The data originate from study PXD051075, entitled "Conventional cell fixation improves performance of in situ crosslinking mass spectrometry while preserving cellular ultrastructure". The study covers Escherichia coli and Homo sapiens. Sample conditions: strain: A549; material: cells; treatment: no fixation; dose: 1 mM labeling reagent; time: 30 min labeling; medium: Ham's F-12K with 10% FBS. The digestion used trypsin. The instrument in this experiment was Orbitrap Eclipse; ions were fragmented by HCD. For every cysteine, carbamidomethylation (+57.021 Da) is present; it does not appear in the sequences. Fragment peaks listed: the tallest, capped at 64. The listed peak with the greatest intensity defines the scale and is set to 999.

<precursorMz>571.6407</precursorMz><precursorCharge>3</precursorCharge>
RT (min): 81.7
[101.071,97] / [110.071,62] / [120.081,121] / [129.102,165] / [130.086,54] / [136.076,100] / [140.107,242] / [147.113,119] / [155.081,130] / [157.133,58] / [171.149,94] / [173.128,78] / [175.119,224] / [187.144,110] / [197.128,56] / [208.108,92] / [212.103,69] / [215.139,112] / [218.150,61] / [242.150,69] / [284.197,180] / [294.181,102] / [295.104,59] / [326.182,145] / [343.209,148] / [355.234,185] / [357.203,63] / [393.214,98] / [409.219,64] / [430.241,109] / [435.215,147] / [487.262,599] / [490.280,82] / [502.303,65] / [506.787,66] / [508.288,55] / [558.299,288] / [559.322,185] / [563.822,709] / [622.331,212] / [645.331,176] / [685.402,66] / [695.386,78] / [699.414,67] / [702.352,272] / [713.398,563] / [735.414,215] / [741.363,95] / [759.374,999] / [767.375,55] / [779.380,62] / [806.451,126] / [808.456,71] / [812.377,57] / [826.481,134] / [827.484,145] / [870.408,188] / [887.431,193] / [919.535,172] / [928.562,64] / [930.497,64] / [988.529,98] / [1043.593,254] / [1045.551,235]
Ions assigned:
* 175.119 = y1
* 343.209 = y3
* 430.241 = y4
* 487.262 = y5
* 558.299 = y6
* 645.331 = y7
* 702.352 = y8
* 759.374 = y9
* 887.431 = y10
* 284.197 = b2
* 355.234 = b3
* 502.303 = b4
* 559.322 = b5
* 713.398 = b7
* 357.203 = b7++
* 826.481 = b8
* 326.182 = y3-NH3
* 741.363 = y9-H2O
* 870.408 = y10-NH3
* 435.215 = y10-H2O++
* 695.386 = b7-H2O
* 685.402 = a7
* 155.081 = int GP
* 212.103 = int GPG
* 242.150 = int LQ
* 101.071 = Q immonium
* 120.081 = F immonium
Candidate: VK(+56.03)AFGPGLQGGSAGSPAR
Assignment confidence: 0.80
Close rivals: none
Observed mass: 1711.900 Da